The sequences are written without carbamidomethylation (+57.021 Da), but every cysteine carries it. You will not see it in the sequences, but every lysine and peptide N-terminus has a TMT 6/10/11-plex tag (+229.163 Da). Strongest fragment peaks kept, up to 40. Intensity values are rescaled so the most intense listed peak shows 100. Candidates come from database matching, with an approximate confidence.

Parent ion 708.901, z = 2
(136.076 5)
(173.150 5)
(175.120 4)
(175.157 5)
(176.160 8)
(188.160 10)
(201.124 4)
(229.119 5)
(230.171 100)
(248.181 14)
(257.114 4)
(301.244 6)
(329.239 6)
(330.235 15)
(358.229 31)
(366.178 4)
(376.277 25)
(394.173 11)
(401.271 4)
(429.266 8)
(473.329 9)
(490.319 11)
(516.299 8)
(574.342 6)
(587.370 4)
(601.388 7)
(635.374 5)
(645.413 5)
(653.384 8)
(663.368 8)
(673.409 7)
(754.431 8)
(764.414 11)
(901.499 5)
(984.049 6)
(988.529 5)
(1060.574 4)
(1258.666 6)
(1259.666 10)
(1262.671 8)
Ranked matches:
  QASFTYNK (99%)
Mods: only the fixed ones
Molecular formula: C59[13C]8H103N13[15N]2O18
Intensity explained: 62%
Cleavages seen: 7 of 7
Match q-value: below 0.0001
Protein match: Sodium channel protein type 1 subunit alpha (Scn1a, A2APX8)
Residues: 1937-1944
Organism: Mus musculus
Measured neutral mass: 1415.787 Da
Annotation:
- 136.076: Y immonium
- 230.171: whole tag
- 330.235: a(1)+
- 358.229: b(1)+
- 376.277: y(1)+
- 401.271: a(2)+
- 429.266: b(2)+
- 490.319: y(2)+
- 516.299: b(3)+
- 635.374: y(3)-H2O+
- 653.384: y(3)+
- 663.368: b(4)+
- 754.431: y(4)+
- 764.414: b(5)+
- 901.499: y(5)+
- 988.529: y(6)+

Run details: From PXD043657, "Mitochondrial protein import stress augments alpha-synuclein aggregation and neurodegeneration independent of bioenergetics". Species sampled: Mus musculus. Sample details: material: spinal cord, Triton X-100 insoluble fraction; extract: 0.5% Triton X-100 insoluble fraction. Digestion protease: trypsin. Measured on Orbitrap Fusion Lumos.